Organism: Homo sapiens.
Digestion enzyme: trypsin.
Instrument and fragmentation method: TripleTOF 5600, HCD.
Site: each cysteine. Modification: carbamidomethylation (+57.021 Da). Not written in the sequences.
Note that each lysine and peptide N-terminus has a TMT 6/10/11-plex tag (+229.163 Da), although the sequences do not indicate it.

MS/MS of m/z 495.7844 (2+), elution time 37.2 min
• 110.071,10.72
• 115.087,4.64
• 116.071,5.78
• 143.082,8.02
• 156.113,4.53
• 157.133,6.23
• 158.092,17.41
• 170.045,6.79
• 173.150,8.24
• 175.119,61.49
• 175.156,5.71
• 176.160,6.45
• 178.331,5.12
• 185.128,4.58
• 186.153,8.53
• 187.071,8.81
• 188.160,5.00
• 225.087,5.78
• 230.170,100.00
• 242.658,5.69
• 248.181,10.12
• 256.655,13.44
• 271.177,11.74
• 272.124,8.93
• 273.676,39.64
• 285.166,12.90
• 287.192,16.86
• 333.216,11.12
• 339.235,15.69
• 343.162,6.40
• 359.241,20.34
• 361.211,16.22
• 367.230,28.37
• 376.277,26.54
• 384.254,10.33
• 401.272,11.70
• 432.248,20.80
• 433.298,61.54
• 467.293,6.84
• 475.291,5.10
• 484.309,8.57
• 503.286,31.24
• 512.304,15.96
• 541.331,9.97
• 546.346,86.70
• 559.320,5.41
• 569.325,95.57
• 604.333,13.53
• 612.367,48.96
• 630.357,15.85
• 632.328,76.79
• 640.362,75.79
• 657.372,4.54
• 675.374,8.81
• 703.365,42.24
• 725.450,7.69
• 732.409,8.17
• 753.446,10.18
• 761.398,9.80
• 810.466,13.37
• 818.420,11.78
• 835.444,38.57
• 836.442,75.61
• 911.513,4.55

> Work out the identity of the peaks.
175.119 [y1 +R], 359.241 [y3 +AL], 559.320 [y5 +AE], 630.357 [y6 +A], 361.211 [b1 +M], 432.248 [b2 +A], 503.286 [b3 +A], 632.328 [b4 +E], 703.365 [b5 +A], 158.092 [y1-NH3], 271.177 [y2-NH3], 333.216 [a1], 475.291 [a3], 604.333 [a4], 675.374 [a5], 272.124 [AAE internal], 343.162 [AAEA internal], 230.170 [whole tag]

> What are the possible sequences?
1) MAAEALR (prob. 99%)

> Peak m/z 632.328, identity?
The m/z 632.328 peak is b4, meaning the first 4 residues (MAAE), charge 1+.